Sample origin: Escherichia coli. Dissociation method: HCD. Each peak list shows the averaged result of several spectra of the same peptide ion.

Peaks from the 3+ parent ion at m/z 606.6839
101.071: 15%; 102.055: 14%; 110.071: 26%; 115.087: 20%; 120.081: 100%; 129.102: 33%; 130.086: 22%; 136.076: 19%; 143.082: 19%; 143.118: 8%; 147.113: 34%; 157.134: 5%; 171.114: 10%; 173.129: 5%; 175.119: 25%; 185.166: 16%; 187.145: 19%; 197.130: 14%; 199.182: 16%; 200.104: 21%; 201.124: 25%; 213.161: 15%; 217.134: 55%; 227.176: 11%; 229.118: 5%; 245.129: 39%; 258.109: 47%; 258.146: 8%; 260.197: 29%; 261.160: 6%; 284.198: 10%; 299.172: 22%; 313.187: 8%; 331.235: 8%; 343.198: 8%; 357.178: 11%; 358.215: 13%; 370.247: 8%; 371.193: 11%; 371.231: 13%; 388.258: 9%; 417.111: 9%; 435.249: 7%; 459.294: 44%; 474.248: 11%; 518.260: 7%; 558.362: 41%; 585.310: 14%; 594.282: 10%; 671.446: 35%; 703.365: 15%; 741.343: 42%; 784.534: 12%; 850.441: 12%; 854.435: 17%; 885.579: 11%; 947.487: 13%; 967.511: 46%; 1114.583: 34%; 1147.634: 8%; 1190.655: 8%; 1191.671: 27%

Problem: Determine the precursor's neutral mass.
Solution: From (m/z − 1.00728) × 3 we get 1817.030 Da.

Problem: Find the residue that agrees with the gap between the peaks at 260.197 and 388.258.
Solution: They sit 128.061 apart, and that matches glutamine (Q) (residue mass 128.059).

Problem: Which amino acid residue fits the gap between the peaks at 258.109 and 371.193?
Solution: Measured gap 113.084 versus residue mass 113.084: a match to leucine or isoleucine (L/I).

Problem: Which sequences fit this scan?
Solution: AADLQSSFLTLLVAQLK
How sure: near certain
Next best: none

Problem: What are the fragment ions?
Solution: [(101.071, "immonium Q"), (115.087, "a2"), (120.081, "immonium F"), (129.102, "y1-H2O"), (130.086, "y1-NH3"), (143.082, "b2"), (147.113, "y1"), (258.109, "b3"), (260.197, "y2"), (284.198, "LVA internal"), (299.172, "VAQ internal"), (313.187, "AQL internal"), (343.198, "a4"), (357.178, "DLQ internal"), (370.247, "y3-H2O"), (371.193, "b4"), (371.231, "y3-NH3"), (388.258, "y3"), (459.294, "y4"), (558.362, "y5"), (671.446, "y6"), (784.534, "y7"), (885.579, "y8")]

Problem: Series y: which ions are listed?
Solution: y1, y2, y3, y4, y5, y6, y7 and y8.

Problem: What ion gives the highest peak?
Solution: m/z 120.081: immonium F, the immonium ion of phenylalanine.

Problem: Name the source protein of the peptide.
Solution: Basal-body rod modification protein FlgD (flgD, P75936), residues 28 to 44.

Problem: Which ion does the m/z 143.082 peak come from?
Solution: That peak, m/z 143.082, is b2: the first 2 residues (AA), charge 1+.